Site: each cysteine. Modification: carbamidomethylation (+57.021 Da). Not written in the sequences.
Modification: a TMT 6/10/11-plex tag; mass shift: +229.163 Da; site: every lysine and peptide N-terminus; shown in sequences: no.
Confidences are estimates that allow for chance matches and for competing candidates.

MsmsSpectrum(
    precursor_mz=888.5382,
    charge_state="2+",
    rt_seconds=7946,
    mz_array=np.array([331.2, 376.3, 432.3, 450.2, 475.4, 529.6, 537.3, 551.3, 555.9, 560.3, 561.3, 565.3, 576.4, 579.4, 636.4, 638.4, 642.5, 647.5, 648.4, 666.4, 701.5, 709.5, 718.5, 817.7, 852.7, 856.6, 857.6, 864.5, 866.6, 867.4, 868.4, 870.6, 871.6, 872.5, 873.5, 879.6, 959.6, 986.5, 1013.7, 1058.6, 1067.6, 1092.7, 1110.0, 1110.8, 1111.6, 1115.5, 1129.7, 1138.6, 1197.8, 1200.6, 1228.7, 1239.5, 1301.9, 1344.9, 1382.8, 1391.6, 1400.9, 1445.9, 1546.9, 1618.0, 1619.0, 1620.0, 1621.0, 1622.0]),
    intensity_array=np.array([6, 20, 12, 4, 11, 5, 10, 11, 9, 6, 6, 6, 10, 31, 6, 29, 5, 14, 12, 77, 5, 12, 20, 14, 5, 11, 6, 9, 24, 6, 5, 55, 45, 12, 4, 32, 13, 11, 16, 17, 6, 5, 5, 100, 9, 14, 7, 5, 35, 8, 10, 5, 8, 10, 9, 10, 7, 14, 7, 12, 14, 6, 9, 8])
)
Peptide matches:
1) TTFSPPVVAATVK, probability 99%
Modifications: only the fixed ones
Theoretical neutral mass: 1775.0599 Da
Mass error: +1.1 ppm
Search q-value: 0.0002
Protein's organism: Homo sapiens
Precursor neutral mass: 1775.062 Da
Stretches of unproven order: P6-V7
Annotated peaks:
- 376.3: y1
- 475.4: y2
- 576.4: y3
- 647.5: y4
- 718.5: y5
- 817.7: y6
- 1013.7: y8
- 1110.8: y9
- 555.9: y9++
- 1197.8: y10
- 1344.9: y11
- 1445.9: y12
- 331.2: b1
- 432.3: b2
- 579.4: b3
- 666.4: b4
- 959.6: b7
- 1058.6: b8
- 1129.7: b9
- 1200.6: b10
- 1301.9: b11
- 1400.9: b12
- 701.5: y5-NH3
- 1092.7: y9-H2O
- 1382.8: b12-H2O
- 551.3: a3
- 638.4: a4
- 879.6: prec-H2O++

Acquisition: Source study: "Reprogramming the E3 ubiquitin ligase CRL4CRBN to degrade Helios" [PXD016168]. Species: Homo sapiens. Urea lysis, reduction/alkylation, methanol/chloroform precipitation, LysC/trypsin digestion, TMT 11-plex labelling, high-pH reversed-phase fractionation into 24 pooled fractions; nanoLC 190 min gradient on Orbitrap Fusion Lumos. Conditions of this sample: run type: fraction series; strain: Jurkat; material: cells; health: T-cell acute lymphoblastic leukemia cell line; time: 4 hours; tmt channels: vehicle (DMSO) x3, ALV1 1 µM, ALV2 1 µM; fraction: 15. Enzyme: trypsin. MS2 spectra: CID, acquired on Orbitrap Fusion Lumos. Fragment m/z values are accurate only to about 0.5.